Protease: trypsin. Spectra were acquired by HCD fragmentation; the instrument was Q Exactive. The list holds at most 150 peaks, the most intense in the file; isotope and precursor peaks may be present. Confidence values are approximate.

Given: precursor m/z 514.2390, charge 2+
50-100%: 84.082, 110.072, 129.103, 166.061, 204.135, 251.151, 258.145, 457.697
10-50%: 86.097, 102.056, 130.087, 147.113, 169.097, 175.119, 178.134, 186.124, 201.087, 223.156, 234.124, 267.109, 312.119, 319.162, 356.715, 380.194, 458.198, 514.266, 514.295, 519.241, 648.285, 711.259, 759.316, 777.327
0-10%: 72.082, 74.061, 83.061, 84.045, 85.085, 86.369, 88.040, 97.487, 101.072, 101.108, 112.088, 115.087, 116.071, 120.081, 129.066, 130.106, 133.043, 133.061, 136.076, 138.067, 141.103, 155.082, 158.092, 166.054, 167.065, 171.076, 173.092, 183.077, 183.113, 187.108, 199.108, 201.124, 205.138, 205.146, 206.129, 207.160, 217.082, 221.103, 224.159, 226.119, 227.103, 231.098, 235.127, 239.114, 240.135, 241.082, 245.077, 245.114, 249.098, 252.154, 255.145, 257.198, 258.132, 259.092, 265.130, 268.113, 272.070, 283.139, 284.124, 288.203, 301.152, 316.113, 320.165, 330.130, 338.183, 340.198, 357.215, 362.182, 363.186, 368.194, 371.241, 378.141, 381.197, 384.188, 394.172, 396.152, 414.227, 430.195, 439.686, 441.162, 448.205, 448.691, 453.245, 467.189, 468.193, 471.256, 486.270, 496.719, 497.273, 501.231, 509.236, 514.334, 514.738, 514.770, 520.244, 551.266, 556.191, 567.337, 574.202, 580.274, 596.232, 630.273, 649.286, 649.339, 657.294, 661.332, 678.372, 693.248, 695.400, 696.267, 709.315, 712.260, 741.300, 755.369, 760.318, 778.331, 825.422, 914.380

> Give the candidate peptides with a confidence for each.
LHEEAEDGK
Estimated probability: 0.99

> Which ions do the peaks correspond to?
251.151 = b2, 204.135 = y2, 110.072 = H immonium, 129.103 = y1-H2O, 84.082 = K-NH3 immonium, 457.697 = y8++, 777.327 = y7, 147.113 = y1, 86.097 = L/I immonium, 223.156 = a2, 319.162 = y3, 267.109 = int(HE), 186.124 = y2-H2O, 380.194 = b3, 130.087 = y1-NH3, 519.241 = y5, 648.285 = y6, 458.198 = y8++ isotope, 201.087 = int(EA), 102.056 = E immonium, 759.316 = y7-H2O, 312.119 = int(EEA-H2O), 252.154 = b2 isotope, 84.045 = E-H2O immonium, 430.195 = y4-H2O, 259.092 = int(EE), 316.113 = int(AED), 173.092 = int(EA-CO), 378.141 = int(HEE-H2O), 239.114 = int(HE-CO), 396.152 = int(HEE), 778.331 = y7 isotope, 630.273 = y6-H2O, 187.108 = y2-NH3, 101.108 = K immonium, 205.138 = y2 isotope, 448.691 = y8-H2O++, 249.098 = int(HE-H2O), 330.130 = int(EEA), 509.236 = b4, 362.182 = b3-H2O, 320.165 = y3 isotope, 448.205 = y4, 649.286 = y6 isotope, 301.152 = y3-H2O, 501.231 = y5-H2O, 467.189 = int(HEEA), 580.274 = b5, 520.244 = y5 isotope, 760.318 = y7-H2O isotope, 231.098 = int(EE-CO), 183.077 = int(EA-H2O), 914.380 = y8, 130.106 = y1-H2O isotope, 241.082 = int(EE-H2O), 224.159 = a2 isotope, 88.040 = D immonium, 85.085 = K-NH3 immonium isotope, 381.197 = b3 isotope, 468.193 = int(HEEA) isotope, 245.077 = int(ED), 217.082 = int(ED-CO), 268.113 = int(HE) isotope, 709.315 = b6, 363.186 = b3-H2O isotope